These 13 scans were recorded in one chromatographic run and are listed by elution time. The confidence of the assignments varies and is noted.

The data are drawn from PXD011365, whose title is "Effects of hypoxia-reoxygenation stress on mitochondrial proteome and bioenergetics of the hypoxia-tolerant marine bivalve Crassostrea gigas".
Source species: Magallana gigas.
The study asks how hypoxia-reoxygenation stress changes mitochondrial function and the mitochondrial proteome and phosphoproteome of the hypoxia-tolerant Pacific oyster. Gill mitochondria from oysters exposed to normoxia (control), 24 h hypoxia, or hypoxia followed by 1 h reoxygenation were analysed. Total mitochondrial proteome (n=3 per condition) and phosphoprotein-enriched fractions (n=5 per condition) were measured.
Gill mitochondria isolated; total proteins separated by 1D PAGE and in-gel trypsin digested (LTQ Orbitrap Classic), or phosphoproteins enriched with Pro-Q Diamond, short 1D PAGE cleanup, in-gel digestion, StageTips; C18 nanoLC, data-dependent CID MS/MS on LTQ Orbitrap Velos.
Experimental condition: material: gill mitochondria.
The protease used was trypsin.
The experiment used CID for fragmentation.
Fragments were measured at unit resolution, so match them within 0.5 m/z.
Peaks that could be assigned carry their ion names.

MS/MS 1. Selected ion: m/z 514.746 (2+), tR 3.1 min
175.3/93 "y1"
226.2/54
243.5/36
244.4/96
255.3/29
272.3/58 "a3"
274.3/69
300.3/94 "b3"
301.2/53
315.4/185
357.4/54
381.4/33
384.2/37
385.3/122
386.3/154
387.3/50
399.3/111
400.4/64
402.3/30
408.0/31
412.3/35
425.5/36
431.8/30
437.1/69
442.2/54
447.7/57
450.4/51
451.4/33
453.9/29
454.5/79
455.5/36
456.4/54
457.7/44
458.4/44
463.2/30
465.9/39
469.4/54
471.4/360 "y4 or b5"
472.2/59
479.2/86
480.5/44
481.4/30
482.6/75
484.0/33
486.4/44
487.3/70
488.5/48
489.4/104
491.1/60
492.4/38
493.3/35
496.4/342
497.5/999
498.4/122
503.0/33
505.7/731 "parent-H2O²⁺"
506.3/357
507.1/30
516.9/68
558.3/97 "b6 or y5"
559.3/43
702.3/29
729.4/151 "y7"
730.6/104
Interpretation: NGQGNSPQAR 25%

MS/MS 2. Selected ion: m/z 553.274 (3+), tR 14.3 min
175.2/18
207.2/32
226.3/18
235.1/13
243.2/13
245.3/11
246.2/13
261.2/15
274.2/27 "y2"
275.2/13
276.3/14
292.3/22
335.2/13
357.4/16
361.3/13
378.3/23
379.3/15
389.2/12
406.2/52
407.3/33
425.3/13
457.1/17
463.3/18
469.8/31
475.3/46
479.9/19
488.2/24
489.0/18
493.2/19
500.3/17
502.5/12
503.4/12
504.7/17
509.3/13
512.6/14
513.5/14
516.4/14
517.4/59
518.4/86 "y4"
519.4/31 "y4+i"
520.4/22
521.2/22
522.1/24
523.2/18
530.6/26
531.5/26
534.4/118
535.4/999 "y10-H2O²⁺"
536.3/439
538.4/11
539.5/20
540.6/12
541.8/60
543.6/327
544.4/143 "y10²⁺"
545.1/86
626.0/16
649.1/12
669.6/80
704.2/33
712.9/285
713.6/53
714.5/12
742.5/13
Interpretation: ELVDNGADVNIEDVR 70%

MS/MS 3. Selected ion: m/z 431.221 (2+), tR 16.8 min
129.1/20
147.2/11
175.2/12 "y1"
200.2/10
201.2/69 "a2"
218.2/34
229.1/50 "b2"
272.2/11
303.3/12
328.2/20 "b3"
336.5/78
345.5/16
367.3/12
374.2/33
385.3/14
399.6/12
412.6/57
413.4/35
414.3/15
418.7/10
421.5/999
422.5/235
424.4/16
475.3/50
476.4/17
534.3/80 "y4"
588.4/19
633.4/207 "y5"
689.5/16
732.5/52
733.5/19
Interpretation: DIVTEER 65%

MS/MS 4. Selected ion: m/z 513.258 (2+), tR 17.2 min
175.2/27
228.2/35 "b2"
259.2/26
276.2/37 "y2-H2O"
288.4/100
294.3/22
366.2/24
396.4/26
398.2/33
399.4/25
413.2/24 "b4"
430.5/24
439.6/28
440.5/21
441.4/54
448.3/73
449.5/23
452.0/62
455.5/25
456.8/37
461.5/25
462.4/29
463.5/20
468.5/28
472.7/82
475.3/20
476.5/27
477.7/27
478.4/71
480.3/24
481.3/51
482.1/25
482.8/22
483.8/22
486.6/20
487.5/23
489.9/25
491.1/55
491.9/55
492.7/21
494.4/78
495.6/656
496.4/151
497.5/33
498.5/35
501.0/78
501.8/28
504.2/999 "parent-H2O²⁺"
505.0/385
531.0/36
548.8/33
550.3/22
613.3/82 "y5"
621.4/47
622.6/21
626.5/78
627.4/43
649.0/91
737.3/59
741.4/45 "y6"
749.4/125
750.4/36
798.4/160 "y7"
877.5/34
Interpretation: LNGQTAFM[Oxidation]K 60%

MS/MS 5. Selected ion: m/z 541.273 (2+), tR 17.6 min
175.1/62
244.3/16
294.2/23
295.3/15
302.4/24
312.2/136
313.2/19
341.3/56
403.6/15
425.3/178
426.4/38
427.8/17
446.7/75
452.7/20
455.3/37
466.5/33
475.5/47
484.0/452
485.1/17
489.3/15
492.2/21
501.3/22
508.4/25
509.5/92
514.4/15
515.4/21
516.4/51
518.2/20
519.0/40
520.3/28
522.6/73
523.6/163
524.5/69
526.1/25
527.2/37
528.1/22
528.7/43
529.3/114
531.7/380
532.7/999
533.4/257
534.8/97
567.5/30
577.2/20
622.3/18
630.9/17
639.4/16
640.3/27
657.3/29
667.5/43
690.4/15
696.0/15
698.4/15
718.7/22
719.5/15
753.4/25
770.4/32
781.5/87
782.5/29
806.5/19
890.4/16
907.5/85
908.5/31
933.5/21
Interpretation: unassigned

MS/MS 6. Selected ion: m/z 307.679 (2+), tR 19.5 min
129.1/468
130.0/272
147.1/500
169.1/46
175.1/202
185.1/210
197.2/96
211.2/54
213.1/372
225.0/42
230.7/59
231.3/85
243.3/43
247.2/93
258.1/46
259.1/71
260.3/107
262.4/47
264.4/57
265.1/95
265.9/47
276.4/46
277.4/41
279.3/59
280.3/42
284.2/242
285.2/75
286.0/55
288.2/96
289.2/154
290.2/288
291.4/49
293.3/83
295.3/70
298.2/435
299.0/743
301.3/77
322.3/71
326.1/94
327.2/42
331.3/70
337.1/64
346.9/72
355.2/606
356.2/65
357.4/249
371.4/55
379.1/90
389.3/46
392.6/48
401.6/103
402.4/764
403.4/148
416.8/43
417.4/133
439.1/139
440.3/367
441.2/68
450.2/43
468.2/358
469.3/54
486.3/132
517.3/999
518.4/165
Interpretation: no reliable match

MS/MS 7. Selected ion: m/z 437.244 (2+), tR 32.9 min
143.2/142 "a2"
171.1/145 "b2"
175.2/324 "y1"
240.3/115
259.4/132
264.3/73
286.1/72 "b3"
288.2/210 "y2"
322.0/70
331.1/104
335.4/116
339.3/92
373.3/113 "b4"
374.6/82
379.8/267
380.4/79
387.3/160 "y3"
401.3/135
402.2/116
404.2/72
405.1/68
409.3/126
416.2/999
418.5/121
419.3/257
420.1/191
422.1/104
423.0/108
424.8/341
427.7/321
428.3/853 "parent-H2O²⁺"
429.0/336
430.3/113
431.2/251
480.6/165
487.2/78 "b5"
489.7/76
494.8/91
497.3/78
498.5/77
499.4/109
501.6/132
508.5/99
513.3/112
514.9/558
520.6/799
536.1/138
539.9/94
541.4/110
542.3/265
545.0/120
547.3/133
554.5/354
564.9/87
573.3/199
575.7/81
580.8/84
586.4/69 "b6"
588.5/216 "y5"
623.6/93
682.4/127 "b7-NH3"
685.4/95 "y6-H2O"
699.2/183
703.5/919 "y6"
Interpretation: GLDSNVLR 85%
Chemical formula: C36H64N12O13 | Share of listed intensity explained: 28% | Bond coverage: 6 of 7

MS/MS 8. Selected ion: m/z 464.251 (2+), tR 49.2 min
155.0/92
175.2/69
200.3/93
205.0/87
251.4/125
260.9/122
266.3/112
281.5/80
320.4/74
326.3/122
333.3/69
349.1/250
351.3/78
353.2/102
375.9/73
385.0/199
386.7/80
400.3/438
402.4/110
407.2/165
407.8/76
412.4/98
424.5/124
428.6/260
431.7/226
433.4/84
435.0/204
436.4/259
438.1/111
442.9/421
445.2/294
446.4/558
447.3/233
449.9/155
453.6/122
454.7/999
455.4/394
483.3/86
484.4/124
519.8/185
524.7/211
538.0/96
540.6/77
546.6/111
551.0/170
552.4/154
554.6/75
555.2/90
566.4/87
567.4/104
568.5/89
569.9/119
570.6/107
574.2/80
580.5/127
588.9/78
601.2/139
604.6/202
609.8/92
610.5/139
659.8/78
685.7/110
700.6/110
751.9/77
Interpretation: no peptide assigned

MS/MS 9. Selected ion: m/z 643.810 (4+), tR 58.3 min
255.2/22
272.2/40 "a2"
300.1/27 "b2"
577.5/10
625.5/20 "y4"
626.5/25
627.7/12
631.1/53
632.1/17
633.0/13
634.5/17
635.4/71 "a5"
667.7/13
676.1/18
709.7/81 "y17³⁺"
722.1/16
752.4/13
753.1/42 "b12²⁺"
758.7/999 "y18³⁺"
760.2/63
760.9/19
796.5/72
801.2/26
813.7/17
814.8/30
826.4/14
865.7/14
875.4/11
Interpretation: WIFTDRQGNEKEIESNEYWK 90%
Chemical formula: C116H166N30O37 | Share of listed intensity explained: 72% | Bond coverage: 4 of 19

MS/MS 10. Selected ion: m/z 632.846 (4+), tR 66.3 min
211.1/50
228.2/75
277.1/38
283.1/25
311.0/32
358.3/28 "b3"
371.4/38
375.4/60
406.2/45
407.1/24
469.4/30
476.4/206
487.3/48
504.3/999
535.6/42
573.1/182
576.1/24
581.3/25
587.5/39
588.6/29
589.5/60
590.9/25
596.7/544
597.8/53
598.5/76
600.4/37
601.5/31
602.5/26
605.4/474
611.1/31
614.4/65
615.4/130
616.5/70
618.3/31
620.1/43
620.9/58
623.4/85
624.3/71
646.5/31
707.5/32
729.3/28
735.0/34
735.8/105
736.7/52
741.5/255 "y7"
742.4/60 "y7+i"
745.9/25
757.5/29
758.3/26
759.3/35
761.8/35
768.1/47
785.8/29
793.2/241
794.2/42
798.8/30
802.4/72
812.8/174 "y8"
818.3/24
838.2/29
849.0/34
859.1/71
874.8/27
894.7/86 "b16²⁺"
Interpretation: LM[Oxidation]PVKQEVDM[Oxidation]SSLILAPMPGVLK 90%
Chemical formula: C112H194N26O33S3 | Share of listed intensity explained: 11% | Bond coverage: 3 of 22

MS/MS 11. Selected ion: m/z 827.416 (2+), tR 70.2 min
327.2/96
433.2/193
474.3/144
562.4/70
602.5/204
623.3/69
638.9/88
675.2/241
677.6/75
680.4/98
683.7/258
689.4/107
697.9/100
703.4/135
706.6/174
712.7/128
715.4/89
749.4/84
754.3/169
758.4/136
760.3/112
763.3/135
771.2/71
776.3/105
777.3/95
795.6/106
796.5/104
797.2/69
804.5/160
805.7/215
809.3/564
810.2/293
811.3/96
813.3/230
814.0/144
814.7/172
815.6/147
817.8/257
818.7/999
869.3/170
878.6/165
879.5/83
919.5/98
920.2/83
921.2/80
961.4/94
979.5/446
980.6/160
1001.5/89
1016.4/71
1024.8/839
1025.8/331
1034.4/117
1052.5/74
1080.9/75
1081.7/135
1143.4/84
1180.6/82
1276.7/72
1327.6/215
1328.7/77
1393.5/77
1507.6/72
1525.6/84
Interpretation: unknown

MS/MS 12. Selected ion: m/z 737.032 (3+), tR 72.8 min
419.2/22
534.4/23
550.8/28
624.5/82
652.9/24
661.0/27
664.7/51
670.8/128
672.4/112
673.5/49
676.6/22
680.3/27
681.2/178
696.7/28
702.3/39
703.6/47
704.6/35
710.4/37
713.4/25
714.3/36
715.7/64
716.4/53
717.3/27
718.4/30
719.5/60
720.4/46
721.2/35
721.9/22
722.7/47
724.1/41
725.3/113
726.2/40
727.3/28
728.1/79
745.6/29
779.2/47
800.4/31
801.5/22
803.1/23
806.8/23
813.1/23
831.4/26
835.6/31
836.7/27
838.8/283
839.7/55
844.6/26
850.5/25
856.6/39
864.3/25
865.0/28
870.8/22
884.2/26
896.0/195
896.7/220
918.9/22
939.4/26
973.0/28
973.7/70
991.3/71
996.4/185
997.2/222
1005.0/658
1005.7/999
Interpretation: no confident match

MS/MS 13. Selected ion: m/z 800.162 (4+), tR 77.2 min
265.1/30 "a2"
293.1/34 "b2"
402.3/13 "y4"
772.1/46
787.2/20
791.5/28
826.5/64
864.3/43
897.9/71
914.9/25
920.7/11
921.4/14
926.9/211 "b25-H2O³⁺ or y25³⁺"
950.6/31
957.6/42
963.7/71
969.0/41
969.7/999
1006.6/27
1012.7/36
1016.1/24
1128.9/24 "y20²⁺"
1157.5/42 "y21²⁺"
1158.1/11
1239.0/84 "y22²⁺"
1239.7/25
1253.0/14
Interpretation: YEGASTIYGPHTLEAFIQEFNKLADALAK 90%
Chemical formula: C147H221N35O45 | Share of listed intensity explained: 21% | Bond coverage: 5 of 28